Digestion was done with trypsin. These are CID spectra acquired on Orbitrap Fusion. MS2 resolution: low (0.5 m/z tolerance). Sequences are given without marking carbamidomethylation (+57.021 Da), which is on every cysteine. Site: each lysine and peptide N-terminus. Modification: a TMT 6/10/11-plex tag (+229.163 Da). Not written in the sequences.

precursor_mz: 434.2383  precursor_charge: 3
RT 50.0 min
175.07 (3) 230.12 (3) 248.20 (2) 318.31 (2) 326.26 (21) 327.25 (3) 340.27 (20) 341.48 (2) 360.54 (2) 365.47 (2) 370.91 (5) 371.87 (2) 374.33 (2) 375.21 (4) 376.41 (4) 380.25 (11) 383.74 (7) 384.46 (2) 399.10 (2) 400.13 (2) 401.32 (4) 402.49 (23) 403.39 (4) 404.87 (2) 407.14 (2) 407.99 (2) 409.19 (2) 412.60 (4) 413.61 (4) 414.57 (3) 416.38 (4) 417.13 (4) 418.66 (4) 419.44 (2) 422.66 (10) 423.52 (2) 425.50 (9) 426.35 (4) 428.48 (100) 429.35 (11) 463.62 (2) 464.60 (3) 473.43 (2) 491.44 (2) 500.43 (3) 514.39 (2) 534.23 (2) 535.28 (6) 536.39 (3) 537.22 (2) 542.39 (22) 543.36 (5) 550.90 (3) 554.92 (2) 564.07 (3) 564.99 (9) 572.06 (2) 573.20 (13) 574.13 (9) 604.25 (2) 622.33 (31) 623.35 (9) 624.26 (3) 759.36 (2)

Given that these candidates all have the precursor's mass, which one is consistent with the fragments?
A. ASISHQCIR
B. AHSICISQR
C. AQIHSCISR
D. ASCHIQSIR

Choose C, AQIHSCISR. Matched ions (b and y): 3 for A, 4 for B, 13 for C and 6 for D.

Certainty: confident
Peak assignments: 428.48: parent-H2O³⁺, 622.33: y5, 542.39: b3, 340.27: b4²⁺, 380.25: y6²⁺, 623.35: y5+i, 535.28: y4, 543.36: b3+i, 401.32: a2, 175.07: y1, 759.36: y6, 514.39: a3